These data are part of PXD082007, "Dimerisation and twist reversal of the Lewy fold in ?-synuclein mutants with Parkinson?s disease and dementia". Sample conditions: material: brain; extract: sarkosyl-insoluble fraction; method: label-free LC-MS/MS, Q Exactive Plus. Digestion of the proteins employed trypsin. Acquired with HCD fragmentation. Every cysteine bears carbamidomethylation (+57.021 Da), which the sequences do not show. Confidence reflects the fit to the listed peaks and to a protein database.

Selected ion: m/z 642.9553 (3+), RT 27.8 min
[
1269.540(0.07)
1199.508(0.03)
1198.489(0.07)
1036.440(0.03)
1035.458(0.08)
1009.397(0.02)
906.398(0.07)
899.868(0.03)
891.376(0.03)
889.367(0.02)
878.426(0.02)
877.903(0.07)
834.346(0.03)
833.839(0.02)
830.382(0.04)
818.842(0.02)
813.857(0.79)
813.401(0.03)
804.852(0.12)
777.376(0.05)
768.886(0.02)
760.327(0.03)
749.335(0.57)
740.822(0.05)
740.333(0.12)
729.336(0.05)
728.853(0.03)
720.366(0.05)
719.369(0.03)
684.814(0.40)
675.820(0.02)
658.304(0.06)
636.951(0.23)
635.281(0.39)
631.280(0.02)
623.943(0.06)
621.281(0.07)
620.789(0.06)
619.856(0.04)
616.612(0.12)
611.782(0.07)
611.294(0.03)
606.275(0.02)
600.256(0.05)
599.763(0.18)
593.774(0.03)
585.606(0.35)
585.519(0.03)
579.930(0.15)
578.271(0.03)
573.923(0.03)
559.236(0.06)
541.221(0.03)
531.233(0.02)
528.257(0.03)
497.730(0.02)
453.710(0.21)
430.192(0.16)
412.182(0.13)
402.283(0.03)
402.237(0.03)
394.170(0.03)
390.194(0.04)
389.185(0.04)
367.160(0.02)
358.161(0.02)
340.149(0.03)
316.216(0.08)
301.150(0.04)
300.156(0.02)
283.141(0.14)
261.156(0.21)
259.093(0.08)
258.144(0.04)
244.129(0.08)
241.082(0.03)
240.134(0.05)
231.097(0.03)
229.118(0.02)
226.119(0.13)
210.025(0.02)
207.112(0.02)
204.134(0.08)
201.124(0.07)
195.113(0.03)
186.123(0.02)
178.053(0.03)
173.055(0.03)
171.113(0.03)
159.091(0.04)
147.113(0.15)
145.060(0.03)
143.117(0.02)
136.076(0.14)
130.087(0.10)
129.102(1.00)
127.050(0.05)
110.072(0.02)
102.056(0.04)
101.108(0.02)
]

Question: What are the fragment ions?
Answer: 147.113 y1, 204.134 y2, 261.156 y3, 390.194 y4, 777.376 y7, 389.185 y7 2+, 906.398 y8, 453.710 y8 2+, 1035.458 y9, 599.763 y10 2+, 1269.540 y11, 635.281 y11 2+, 684.814 y12 2+, 749.335 y13 2+, 813.857 y14 2+, 877.903 y15 2+, 585.606 y15 3+, 623.943 y16 3+, 173.055 b2, 301.150 b3, 430.192 b4, 559.236 b5, 658.304 b6, 729.336 b7, 129.102 y1-H2O, 130.087 y1-NH3, 186.123 y2-H2O, 244.129 y3-NH3, 740.333 y13-H2O 2+, 740.822 y13-NH3 2+, 804.852 y14-H2O 2+, 283.141 b3-H2O, 412.182 b4-H2O, 541.221 b5-H2O, 145.060 a2, 636.951 parent-H2O 3+, 143.117 internal VA-CO, 171.113 internal VA, 201.124 internal EV-CO, 229.118 internal EV, 231.097 internal EE-CO, 240.134 internal KE-H2O, 241.082 internal EE-H2O, 258.144 internal KE, 259.093 internal EE, 300.156 internal EVA, 340.149 internal EEV-H2O, 358.161 internal EEV, 101.108 K immonium, 102.056 E immonium, 136.076 Y immonium

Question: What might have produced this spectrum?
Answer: {"GDKEEVAYEERACEGGK": "very high"}